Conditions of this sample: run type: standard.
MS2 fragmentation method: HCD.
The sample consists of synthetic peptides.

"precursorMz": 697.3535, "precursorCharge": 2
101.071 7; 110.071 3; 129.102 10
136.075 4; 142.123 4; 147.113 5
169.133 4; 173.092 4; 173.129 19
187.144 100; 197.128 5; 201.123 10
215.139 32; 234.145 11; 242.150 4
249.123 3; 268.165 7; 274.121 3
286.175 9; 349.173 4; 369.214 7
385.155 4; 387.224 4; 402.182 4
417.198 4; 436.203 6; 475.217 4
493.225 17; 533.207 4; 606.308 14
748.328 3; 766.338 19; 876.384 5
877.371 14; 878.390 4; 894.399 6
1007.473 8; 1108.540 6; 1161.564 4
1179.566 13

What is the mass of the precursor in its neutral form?
The calculation (m/z − 1.00728) × 2 returns 1392.692 Da.

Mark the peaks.
187.14	a(2)
215.14	b(2)
766.34	y(7)
493.23	y(5)
877.37	y(8)-17
606.31	y(6)
1179.57	y(11)
234.15	y(2)
129.10	y(1)-18
286.18	b(3)
1007.47	y(9)
101.07	imm(Q)
268.17	b(3)-18
369.21	b(4)-18
436.20	y(4)
894.40	y(8)
197.13	b(2)-18
876.38	y(8)-18
147.11	y(1)
242.15	LQ internal
402.18	LQC(cam) internal
349.17	y(3)
387.22	b(4)
173.09	AT internal
1161.56	y(11)-18
475.22	y(5)-18
748.33	y(7)-18
274.12	C(cam)L internal

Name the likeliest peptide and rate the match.
TIATLQC(cam)LGSDSK (99%)

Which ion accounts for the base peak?
m/z 187.144 is a(2): the first 2 residues (TI), charge 1+, minus CO.